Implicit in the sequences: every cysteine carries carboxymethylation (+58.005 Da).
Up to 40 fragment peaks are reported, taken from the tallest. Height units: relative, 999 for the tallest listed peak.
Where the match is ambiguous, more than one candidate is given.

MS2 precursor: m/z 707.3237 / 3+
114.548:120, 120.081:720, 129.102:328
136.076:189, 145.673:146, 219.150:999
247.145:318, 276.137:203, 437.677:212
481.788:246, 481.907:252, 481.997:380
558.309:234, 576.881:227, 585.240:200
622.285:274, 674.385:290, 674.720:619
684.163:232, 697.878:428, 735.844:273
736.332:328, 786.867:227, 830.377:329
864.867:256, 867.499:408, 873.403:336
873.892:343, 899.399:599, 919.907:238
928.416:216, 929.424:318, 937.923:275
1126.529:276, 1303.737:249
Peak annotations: 622.285 y5 | 736.332 y6 | 899.399 y7 | 1126.529 y9 | 735.844 y12(2+) | 873.403 y15(2+) | 247.145 b2 | 129.102 y1-H2O | 864.867 y15-NH3(2+) | 928.416 y16-H2O(2+) | 219.150 a2 | 276.137 int(FQ) | 120.081 Imm-F | 136.076 Imm-Y
Top hit: VFQSSTSQEQVYNDCAKK
Confidence: highly likely
Modifications: only the fixed ones
Elemental formula: C89H138N24O34S
Error: -1.7 ppm
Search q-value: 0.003
Protein match: Kinesin-1 heavy chain (KIF5B, P33176)
Location: 51-68
Organism: Homo sapiens
Precursor neutral mass: 2118.949 Da

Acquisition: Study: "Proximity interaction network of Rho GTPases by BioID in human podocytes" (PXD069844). Derived from Homo sapiens. The sample: material: immortalized podocytes, streptavidin pulldown; treatment: BioID bait Cdc42; genotype: wild type. Proteolysis was carried out with trypsin. Recorded on Orbitrap Fusion.